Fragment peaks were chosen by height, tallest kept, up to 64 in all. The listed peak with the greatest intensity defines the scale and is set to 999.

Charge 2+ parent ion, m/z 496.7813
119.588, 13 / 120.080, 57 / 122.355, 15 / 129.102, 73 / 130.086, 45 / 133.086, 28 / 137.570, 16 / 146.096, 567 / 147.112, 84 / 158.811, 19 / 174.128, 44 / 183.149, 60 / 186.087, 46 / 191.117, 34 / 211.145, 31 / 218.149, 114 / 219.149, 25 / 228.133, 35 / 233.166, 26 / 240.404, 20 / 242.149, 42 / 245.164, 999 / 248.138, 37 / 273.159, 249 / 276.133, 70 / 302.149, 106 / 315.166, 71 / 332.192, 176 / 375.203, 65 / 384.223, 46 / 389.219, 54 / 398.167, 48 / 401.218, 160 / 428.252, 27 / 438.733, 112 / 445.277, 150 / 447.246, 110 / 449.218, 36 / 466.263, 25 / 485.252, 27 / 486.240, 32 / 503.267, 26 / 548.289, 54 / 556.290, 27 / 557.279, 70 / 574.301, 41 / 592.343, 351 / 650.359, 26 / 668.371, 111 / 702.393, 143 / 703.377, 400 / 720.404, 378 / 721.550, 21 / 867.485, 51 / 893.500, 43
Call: none found

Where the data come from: Biological source: Mus musculus. The protease here was trypsin. Fragmentation: HCD; instrument: Orbitrap Fusion Lumos.